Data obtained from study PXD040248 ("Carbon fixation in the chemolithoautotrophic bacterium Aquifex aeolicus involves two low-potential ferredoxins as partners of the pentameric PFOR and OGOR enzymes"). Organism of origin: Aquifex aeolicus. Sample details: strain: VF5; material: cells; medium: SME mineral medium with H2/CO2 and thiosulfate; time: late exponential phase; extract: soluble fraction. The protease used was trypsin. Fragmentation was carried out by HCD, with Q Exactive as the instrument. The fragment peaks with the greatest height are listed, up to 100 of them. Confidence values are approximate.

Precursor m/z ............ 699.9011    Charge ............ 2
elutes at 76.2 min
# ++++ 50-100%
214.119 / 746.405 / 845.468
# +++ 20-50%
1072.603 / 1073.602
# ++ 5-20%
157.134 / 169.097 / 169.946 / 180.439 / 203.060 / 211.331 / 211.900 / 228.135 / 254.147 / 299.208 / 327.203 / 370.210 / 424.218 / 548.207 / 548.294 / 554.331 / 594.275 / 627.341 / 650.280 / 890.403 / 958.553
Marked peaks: 746.405 (y_8), 845.468 (y_9 +V), 958.553 (y_10 +I), 1072.603 (y_11 +N), 214.119 (b_3 +AAA), 327.203 (b_4 +I), 554.331 (b_6 +NI), 424.218 (b_5-NH3), 299.208 (a_4), 228.135 (internal IN), 370.210 (internal AAIN), 1073.602 (y_11 iso1)
Hits:
1. AAAINIVPTTTGAAK [90%]
Modifications: none
Chemical formula: C61H107N17O20
Theoretical neutral mass: 1397.7878 Da
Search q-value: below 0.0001
Neutral mass: 1397.788 Da